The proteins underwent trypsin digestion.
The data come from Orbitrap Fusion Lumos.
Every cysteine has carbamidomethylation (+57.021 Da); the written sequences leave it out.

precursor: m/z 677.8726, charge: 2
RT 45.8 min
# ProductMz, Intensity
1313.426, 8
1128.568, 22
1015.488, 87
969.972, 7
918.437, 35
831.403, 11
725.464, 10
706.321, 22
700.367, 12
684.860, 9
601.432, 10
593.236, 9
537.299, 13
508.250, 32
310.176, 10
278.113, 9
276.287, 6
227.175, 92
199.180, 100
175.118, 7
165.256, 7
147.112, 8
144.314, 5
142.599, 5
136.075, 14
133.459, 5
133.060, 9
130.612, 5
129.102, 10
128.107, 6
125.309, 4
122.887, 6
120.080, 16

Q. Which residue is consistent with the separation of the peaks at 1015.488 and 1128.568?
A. Observed difference: 113.080. Matching residue: leucine or isoleucine (L/I). Residue mass: 113.084.

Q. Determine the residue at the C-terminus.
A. That is lysine (K).

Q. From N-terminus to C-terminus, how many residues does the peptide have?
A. Length: 11 residues.

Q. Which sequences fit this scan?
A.
  LILPSMYNLYK: very high

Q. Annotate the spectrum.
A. 199.180 is a2; 227.175 is b2; 1015.488 is y8; 918.437 is y7; 508.250 is y8²⁺; 1128.568 is y9; 706.321 is internal PSMYNL; 136.075 is imm(Y); 537.299 is y4; 700.367 is y5; 831.403 is y6; 310.176 is y2; 129.102 is y1-H2O; 278.113 is internal YN; 593.236 is internal PSMYN; 147.112 is y1